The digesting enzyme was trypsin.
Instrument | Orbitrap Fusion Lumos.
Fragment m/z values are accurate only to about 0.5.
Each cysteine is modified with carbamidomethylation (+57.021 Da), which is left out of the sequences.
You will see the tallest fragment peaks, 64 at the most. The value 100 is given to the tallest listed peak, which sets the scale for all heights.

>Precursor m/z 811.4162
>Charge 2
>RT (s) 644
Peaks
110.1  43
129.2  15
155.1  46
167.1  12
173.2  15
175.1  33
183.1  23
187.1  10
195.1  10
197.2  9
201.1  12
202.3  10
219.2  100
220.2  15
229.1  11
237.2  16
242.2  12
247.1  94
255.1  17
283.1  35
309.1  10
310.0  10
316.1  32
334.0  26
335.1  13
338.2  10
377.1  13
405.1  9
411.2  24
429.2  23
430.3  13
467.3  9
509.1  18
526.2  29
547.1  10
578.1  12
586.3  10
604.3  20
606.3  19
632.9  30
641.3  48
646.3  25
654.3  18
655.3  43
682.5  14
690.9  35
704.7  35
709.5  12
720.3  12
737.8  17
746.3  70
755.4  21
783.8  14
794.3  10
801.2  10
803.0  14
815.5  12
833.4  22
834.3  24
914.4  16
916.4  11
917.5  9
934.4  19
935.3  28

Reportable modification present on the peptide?
Yes, it carries oxidation on M1.

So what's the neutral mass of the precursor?
That works out to 1620.818 Da: (m/z − 1.00728) × 2.

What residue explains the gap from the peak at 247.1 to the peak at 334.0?
Taking the difference yields 86.9, in agreement with serine (S), residue mass 87.0.

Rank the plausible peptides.
M(ox)VSIQITLNNTTDR (firm)

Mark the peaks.
* 219.2 = a2
* 247.1 = b2
* 175.1 = y1
* 316.1 = b3-H2O
* 334.0 = b3
* 429.2 = b4-H2O
* 833.4 = y7
* 606.3 = y5
* 934.4 = y8
* 720.3 = y6
* 229.1 = b2-H2O